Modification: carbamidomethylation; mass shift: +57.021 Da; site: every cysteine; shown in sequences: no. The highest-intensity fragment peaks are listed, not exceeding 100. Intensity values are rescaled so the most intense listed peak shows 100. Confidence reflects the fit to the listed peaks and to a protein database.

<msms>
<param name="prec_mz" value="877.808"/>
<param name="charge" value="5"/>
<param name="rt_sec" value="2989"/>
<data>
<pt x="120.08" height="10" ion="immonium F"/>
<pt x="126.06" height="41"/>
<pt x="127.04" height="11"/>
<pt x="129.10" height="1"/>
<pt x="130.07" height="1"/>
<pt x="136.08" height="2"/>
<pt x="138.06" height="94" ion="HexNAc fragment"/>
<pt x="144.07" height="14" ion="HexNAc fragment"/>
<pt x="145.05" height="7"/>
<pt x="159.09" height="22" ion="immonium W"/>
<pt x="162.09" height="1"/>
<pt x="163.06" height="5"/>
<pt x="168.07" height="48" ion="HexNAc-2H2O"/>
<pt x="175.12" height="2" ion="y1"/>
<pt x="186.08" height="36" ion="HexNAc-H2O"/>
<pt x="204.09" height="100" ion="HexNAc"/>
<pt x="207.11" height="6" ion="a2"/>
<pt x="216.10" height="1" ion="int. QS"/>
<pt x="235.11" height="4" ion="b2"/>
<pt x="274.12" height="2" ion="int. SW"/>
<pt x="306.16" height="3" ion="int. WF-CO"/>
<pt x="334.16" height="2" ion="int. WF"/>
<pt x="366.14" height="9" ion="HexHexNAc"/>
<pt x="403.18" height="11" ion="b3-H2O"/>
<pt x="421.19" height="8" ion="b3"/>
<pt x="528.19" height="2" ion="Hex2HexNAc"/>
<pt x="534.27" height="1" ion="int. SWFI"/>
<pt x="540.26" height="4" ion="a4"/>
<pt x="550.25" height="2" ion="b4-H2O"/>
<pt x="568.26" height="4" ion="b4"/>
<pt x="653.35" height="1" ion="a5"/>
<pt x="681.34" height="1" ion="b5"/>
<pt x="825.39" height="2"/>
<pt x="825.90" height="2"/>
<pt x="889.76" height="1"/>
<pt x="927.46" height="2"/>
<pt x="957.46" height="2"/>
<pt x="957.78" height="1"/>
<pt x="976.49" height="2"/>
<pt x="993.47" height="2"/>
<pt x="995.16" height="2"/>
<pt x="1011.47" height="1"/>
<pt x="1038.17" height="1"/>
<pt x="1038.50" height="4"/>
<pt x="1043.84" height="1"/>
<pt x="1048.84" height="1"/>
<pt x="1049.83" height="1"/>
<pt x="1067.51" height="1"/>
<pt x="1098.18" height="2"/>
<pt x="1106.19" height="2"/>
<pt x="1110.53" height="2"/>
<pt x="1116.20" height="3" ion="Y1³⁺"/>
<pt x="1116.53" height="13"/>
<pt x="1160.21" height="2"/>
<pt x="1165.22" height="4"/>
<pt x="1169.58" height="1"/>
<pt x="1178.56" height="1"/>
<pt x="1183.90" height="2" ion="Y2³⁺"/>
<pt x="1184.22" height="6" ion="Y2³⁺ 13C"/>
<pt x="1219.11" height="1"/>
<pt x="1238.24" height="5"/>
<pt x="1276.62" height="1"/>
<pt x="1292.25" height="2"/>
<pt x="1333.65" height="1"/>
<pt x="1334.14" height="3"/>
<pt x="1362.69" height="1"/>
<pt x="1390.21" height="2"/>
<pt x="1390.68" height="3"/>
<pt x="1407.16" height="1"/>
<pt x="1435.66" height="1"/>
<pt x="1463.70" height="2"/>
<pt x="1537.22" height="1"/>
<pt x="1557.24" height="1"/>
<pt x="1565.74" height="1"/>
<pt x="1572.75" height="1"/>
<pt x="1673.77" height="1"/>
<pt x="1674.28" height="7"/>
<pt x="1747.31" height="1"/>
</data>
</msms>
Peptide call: FSWFIDDVEVHTAQTHAPEKQSNSTLR with an N-glycan of about 1241 Da, composition not settled, probability 90%
Precursor neutral mass: 4384.004 Da

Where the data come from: The specimen is from Homo sapiens. Proteins were digested with trypsin. The peptide ions were fragmented by HCD; the mass spectrometer was Q Exactive.